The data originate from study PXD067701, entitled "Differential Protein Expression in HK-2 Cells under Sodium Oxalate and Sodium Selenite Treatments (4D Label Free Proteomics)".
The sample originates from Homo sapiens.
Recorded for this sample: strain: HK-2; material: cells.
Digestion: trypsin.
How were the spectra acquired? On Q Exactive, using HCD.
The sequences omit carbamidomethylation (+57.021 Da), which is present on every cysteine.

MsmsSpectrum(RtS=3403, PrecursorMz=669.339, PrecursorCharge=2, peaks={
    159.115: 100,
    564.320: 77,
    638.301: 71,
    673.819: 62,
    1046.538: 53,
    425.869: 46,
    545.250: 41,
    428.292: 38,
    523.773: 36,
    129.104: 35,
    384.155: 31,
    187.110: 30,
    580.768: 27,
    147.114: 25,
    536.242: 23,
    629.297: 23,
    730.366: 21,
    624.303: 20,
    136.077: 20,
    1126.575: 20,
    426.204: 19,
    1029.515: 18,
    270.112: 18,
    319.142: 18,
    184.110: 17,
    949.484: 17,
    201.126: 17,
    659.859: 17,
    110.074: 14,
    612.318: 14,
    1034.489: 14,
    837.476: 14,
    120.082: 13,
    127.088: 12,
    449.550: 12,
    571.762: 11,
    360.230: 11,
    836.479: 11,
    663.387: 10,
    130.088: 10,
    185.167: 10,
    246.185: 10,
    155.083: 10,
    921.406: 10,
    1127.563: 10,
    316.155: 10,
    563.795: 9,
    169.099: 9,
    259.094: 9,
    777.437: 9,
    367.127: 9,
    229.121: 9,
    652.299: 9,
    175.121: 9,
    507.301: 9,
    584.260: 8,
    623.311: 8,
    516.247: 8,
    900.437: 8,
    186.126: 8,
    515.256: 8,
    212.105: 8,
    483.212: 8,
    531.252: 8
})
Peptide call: NPPAIDWAYYK
Est. probability: 80%
Annotation: 129.104 y1-H2O, 130.088 y1-NH3, 136.077 imm Y, 147.114 y1, 184.110 a2, 212.105 b2, 515.256 y8^2+, 563.795 y9^2+, 612.318 y10^2+, 730.366 y5, 1029.515 y8, 1126.575 y9